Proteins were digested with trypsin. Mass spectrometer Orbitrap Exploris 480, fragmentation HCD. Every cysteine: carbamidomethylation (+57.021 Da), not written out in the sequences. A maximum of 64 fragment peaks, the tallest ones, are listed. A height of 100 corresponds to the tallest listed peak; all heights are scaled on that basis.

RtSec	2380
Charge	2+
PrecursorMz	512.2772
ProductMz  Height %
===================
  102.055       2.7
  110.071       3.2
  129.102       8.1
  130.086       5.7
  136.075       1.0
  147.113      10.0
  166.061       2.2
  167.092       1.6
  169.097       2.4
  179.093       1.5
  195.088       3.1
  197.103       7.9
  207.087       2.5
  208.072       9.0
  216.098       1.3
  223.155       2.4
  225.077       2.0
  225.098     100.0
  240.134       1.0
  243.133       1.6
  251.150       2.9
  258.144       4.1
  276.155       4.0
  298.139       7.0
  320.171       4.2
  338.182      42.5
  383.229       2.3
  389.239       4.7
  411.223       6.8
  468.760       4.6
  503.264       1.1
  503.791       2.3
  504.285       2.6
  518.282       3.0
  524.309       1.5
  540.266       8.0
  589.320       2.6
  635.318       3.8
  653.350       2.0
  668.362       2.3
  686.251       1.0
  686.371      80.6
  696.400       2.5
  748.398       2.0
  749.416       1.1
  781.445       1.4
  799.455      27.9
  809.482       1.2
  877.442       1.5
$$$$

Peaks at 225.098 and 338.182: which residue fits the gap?
Gap 113.084: leucine or isoleucine (L/I), residue mass 113.084.

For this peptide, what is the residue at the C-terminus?
Lysine [K].

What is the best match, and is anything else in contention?
SHIPAELEK
Estimated confidence: 0.99

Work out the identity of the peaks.
225.098	b2
686.371	y6
338.182	b3
799.455	y7
147.113	y1
129.102	y1-H2O
540.266	internal PAELE
197.103	a2
298.139	internal PAE
411.223	internal IPAE
130.086	y1-NH3
389.239	y3
468.760	y8++
320.171	b3-H2O
258.144	y2-H2O
276.155	y2
635.318	b6
110.071	immonium H
518.282	y4
251.150	internal HI
102.055	immonium E
589.320	y5
207.087	b2-H2O
169.097	internal PA
223.155	internal HI-CO
668.362	y6-H2O
748.398	b7
243.133	internal EL
877.442	b8
781.445	y7-H2O

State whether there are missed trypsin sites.
The peptide contains none.

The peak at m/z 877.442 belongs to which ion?
m/z 877.442: b8, the first 8 residues (SHIPAELE), charge 1+.

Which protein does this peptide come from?
Maltodextrin phosphorylase (malP_2, A0A6N2UTD9, Bacteroides intestinalis), residues 20 to 28 (shared; other genes: 6).

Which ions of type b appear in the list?
b2, b3, b6, b7 and b8.